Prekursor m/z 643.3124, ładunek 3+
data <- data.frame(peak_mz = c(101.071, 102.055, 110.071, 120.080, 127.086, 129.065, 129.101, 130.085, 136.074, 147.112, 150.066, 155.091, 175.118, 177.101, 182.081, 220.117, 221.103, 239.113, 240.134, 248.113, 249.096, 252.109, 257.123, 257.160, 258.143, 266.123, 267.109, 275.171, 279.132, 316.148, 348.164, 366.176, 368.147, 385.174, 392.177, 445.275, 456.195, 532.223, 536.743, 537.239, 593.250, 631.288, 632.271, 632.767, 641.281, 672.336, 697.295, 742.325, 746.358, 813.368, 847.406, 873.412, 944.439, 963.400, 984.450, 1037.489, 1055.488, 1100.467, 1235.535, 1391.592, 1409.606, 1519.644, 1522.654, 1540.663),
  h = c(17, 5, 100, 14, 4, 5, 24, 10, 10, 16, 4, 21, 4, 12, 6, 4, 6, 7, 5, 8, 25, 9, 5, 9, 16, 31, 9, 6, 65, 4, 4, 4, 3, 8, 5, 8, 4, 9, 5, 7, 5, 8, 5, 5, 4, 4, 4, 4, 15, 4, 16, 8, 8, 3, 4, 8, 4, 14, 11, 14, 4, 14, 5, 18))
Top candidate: HQHEVIEAHTGEDGIQK
Estimated confidence: confident
Modified residues: none
Mass error: -1.6 ppm
Explained intensity: 59%
Backbone bonds with an ion: 11 of 16
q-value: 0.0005
Measured neutral mass: 1926.915 Da
Order not shown by the fragments: H1-Q2, H3-E4, I6-E7, G11-D13
Matched peaks:
101.071	imm(Q)
102.055	imm(E)
110.071	imm(H)
129.101	y1-H2O+
130.085	y1-NH3+
147.112	y1+
221.103	int. HT-H2O
239.113	int. HT
248.113	b2-H2O+
249.096	b2-NH3+
257.160	y2-H2O+
258.143	y2-NH3+
266.123	b2+
267.109	int. HE
275.171	y2+
316.148	b5++
348.164	int. HEV-H2O
366.176	int. HEV
385.174	b3-H2O+
445.275	y4+
532.223	b4+
631.288	b5+
742.325	b13++
746.358	y7+
847.406	y8+
873.412	b7+
944.439	b8+
1037.489	y10-H2O+
1055.488	y10+
1522.654	b14-H2O+
1540.663	b14+

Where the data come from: Cleaved with trypsin. Instrument | Q Exactive. These are deconvoluted peaks, so an ion of higher charge, the precursor included, can appear at its 1+ m/z.